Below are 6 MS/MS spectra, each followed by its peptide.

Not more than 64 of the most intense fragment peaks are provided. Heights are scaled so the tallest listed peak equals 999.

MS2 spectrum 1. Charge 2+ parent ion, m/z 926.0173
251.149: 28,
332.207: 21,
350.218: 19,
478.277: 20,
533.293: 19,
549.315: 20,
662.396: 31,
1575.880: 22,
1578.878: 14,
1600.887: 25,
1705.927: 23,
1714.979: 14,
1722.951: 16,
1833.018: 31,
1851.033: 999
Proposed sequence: HLVQALQASLEKEKEK [90%]
Mods: none
Precursor mass error: -3.3 ppm
Backbone bonds with an ion: 7 of 15
Species: Homo sapiens
Neutral mass: 1850.020 Da
Stretches of unproven order: H1-L2, Q7-K12, E13-K14, E15-K16
Peak annotations: b2 = 251.149, b3-18 = 332.207, b3 = 350.218, b4 = 478.277, y4 = 533.293, b5 = 549.315, b6 = 662.396, b14 = 1575.880, y14 = 1600.887, parent = 1851.033

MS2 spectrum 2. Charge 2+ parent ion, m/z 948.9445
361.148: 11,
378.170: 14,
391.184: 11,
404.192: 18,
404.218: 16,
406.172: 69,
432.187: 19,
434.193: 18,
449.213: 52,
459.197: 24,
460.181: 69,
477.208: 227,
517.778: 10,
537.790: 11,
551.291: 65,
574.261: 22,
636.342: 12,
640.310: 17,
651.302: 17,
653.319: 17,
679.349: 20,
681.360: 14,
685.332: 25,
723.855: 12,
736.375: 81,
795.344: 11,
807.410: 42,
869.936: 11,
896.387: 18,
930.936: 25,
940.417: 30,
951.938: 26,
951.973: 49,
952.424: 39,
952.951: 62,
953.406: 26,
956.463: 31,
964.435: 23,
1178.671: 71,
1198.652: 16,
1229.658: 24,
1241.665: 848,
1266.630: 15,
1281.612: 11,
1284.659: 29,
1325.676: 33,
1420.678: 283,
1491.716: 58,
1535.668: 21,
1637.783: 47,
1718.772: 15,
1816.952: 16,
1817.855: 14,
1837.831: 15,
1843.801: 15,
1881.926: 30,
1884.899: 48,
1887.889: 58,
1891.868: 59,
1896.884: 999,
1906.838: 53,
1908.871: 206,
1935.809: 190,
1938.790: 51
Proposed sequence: GSNFAPETGQTAGQFQTR [90%]
Mods: none
Precursor mass error: -0.9 ppm
Backbone bonds with an ion: 7 of 17
Species: Homo sapiens
Neutral mass: 1895.874 Da
Stretches of unproven order: G1-F4, E7-T11, F15-R18
Peak annotations: internal QFQ = 404.192, b4 = 406.172, a5 = 449.213, b5-18 = 459.197, b5-17 = 460.181, b5 = 477.208, y4 = 551.291, b6 = 574.261, y5 = 679.349, y6 = 736.375, y7 = 807.410, y13 = 1420.678, y14 = 1491.716, parent = 1896.884

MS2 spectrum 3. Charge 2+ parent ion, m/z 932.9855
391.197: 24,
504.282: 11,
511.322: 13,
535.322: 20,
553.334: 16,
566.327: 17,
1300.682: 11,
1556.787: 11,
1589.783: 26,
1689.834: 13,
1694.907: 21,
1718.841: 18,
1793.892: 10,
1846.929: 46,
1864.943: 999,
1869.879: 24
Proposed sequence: FKDIFQEIYDKQYK [90%]
Mods: none
Precursor mass error: +8.4 ppm
Backbone bonds with an ion: 5 of 13
Species: Homo sapiens
Neutral mass: 1863.956 Da
Stretches of unproven order: F1-K2, F5-D10, K11-Y13
Peak annotations: b3 = 391.197, b4 = 504.282, y4 = 566.327, y12 = 1589.783, b13 = 1718.841, parent = 1864.943

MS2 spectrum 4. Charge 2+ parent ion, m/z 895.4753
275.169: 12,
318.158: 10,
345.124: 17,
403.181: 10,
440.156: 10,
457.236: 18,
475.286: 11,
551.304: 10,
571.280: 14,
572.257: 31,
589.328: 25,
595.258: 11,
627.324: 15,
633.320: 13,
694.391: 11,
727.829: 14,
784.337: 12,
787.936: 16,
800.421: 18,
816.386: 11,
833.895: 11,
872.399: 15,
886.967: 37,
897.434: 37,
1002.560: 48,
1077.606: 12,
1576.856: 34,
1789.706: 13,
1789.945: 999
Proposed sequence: SQGMALSLGDKINLSQK [90%]
Mods: none
Precursor mass error: -2.4 ppm
Backbone bonds with an ion: 5 of 16
Species: Homo sapiens
Neutral mass: 1788.936 Da
Stretches of unproven order: S1-Q2, G3-L8, G9-I12, L14-S15, Q16-K17
Peak annotations: y2 = 275.169, y4 = 475.286, y5 = 589.328, y15(2+) = 787.936, parent-17(2+) = 886.967, y9 = 1002.560, parent = 1789.945

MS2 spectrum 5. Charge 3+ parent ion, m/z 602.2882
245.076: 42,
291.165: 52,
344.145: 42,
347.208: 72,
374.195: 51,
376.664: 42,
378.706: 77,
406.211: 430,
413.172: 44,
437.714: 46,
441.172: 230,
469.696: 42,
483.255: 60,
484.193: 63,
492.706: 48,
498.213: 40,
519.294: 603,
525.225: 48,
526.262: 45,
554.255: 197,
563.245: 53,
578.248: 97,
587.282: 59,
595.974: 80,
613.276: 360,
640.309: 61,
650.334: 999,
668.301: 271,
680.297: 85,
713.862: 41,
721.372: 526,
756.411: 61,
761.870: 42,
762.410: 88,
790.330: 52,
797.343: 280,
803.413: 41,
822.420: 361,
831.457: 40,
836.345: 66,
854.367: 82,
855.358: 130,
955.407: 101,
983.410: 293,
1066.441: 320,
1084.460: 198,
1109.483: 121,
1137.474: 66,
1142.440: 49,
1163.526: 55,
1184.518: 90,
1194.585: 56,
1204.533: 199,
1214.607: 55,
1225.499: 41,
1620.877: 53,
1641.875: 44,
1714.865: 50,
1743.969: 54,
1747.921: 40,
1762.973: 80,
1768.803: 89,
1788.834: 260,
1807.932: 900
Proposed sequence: SSEHINEGETAMLVC(cam)K [90%]
Mods: carbamidomethylation on C15
Precursor mass error: +16.4 ppm
Backbone bonds with an ion: 10 of 15
Species: Homo sapiens
Neutral mass: 1803.843 Da
Stretches of unproven order: S1-H4, V14-K16
Peak annotations: y3 = 406.211, b4 = 441.172, y4 = 519.294, a5 = 526.262, b5 = 554.255, b11(2+) = 578.248, y5 = 650.334, b6 = 668.301, y6 = 721.372, b7 = 797.343, y7 = 822.420, b8-18 = 836.345, b8 = 854.367, a9 = 955.407, b9 = 983.410, b10-18 = 1066.441, b10 = 1084.460, b11-18 = 1137.474

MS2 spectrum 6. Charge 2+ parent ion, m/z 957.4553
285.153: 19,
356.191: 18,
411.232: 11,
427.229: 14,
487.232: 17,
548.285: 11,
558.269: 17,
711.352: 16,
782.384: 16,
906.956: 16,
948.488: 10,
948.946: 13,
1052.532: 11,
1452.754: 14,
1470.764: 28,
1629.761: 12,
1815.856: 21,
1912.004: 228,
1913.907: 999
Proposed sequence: VGQAMASTEEKAYEIMR [90%]
Mods: none
Precursor mass error: -3.3 ppm
Backbone bonds with an ion: 7 of 16
Species: Homo sapiens
Neutral mass: 1912.896 Da
Stretches of unproven order: V1-Q3, S7-K11, E14-R17
Peak annotations: b3 = 285.153, b4 = 356.191, b5 = 487.232, y4 = 548.285, b6 = 558.269, y5 = 711.352, y6 = 782.384, parent-17(2+) = 948.946, y14 = 1629.761, parent = 1913.907

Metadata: In terms of species, the sample is from Homo sapiens. enzyme=trypsin. Data acquired on Q Exactive. Where isotope peaks gave a fragment's charge, it was converted to its singly charged m/z.